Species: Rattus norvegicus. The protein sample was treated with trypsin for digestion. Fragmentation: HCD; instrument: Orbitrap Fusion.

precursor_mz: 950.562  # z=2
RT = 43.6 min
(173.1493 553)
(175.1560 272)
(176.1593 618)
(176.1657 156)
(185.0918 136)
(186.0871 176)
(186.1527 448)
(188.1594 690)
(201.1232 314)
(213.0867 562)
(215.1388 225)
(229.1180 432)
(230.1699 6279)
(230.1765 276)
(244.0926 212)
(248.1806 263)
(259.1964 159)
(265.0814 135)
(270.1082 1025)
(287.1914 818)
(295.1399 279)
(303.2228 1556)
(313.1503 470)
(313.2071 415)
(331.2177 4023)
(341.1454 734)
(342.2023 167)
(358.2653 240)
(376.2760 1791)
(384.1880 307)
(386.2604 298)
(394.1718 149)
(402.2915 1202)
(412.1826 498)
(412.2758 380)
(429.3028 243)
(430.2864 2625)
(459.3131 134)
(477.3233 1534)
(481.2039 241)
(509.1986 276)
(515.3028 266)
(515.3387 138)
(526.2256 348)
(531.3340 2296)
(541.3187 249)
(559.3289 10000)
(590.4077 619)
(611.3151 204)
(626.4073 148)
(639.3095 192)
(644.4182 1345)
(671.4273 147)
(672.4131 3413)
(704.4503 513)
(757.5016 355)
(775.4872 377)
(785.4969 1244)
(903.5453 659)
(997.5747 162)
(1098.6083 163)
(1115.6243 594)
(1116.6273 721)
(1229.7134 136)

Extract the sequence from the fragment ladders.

Precursor m/z = 950.562, charge = 2+, neutral mass = 1899.109 Da.

y ladder as read from the C-terminus, with water plus a proton (19.018) as the base:
y1 376.2760: +357.2582 = K(+229.16)
y2 477.3233: +101.0473 = T
y3 590.4077: +113.0844 = L/I
y4 704.4503: +114.0426 = N
y5 775.4872: +71.0369 = A
y? 903.5453: +128.0581 = maybe Q, or A + G; order not shown
y? 1115.6243: +212.0790 = maybe D + P; order not shown
Delta mass, final y ion to intact peptide (MH+): 784.49 = an open gap

b ions: N-terminus first, starting mass one proton (1.007):
b1 331.2177: +330.2104 = T with the terminal +229.16
b2 430.2864: +99.0687 = V
b3 559.3289: +129.0425 = E
b4 672.4131: +113.0842 = L/I
b5 785.4969: +113.0838 = L/I
b7 997.5747: +212.0778 = maybe D + P; order not shown

Result: [TMT6plex]-TVELL[gap 212.0778][gap 128.0581]ANLTK[TMT6plex], incomplete where a mass is shown. L = Leu or Ile.

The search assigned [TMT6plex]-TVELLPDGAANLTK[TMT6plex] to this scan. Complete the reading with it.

The gap of 212.0778 is PD, calculated 212.080.
The gap of 128.0581 is GA, calculated 128.059.
Peptide mass: 1899.108 Da (calculated).

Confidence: confident, 99%
Interpreted peaks: 185.0918 int PD-CO, 186.0871 int AN, 201.1232 int VE-CO, 213.0867 int PD, 215.1388 int LT, 229.1180 int VE, 230.1699 cleaved tag, 244.0926 int DGA, 270.1082 int PDG, 303.2228 a1+, 331.2177 b1+, 341.1454 int PDGA, 342.2023 int VEL, 358.2653 y1-H2O+, 376.2760 y1+, 402.2915 a2+, 412.1826 int PDGAA, 412.2758 b2-H2O+, 430.2864 b2+, 459.3131 y2-H2O+, 477.3233 y2+, 526.2256 int PDGAAN, 531.3340 a3+, 541.3187 b3-H2O+, 559.3289 b3+, 590.4077 y3+, 644.4182 a4+, 672.4131 b4+, 704.4503 y4+, 757.5016 a5+, 775.4872 y5+, 785.4969 b5+, 903.5453 y7+, 997.5747 b7+, 1098.6083 y9-NH3+, 1115.6243 y9+, 1116.6273 y9+ iso1